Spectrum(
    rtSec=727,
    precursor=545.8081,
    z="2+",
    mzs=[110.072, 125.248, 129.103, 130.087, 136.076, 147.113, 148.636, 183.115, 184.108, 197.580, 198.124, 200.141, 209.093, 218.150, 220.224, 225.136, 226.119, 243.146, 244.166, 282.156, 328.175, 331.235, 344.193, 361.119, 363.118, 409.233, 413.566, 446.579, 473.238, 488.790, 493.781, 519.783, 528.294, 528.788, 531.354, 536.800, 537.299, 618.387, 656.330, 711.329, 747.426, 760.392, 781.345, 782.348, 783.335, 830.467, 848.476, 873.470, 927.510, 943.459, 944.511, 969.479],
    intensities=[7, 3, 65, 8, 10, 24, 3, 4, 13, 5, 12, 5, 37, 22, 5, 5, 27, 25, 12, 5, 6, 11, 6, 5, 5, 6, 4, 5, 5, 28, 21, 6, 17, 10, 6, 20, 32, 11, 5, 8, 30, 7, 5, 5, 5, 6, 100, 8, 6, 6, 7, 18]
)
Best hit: NKTESSLLAK 99%
Modified residues: none | Calculated monoisotopic mass: 1089.6030 Da | Bonds covered: 8 of 9 | Precursor neutral mass: 1089.602 Da | Residues whose order the peaks leave open: S6-L7
Assignments: y1-H2O+ (129.10), y1-NH3+ (130.09), y1+ (147.11), y2-H2O+ (200.14), y2+ (218.15), b2-H2O+ (225.14), b2-NH3+ (226.12), b2+ (243.15), y3+ (331.24), b3+ (344.19), b4+ (473.24), y9++ (488.79), y5+ (531.35), prec-H2O++ (536.80), prec-NH3++ (537.30), y6+ (618.39), y7+ (747.43), b7+ (760.39), y8-H2O+ (830.47), y8+ (848.48), b8+ (873.47), b9+ (944.51)

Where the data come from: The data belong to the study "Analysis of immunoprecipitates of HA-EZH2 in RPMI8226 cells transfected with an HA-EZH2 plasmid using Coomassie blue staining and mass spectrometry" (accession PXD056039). Sample from Homo sapiens. Sample details: strain: RPMI8226; material: myeloma cell line immunoprecipitate; genotype: transfected with HA-EZH2 plasmid; treatment: anti-HA immunoprecipitation (bait HA-EZH2); extract: anti-HA immunoprecipitate, SDS-PAGE gel band, trypsin digest. The peptides result from digestion with trypsin. The peptide ions were fragmented by HCD; the mass spectrometer was LTQ Orbitrap.